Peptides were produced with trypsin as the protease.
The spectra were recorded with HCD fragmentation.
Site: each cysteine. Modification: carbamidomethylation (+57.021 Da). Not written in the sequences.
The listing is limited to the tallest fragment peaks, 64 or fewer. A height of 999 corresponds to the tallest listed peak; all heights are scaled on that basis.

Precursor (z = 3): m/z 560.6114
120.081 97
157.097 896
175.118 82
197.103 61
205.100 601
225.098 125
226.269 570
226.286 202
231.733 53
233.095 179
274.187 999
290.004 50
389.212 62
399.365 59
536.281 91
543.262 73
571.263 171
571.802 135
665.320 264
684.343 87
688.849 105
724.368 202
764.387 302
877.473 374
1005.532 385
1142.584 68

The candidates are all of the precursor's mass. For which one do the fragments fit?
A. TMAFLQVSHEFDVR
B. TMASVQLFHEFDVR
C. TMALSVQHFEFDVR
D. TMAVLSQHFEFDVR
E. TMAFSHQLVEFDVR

Answer: E

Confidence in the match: near certain, 99%
Labelled peaks: imm. F (120.081) | y1 (175.118) | int SH-CO (197.103) | a2 (205.100) | int SH (225.098) | b2 (233.095) | y2 (274.187) | y3 (389.212) | y4 (536.281) | y9^2 (571.802) | y5 (665.320) | y11^2 (688.849) | y12^2 (724.368) | y6 (764.387) | y7 (877.473) | y8 (1005.532) | y9 (1142.584)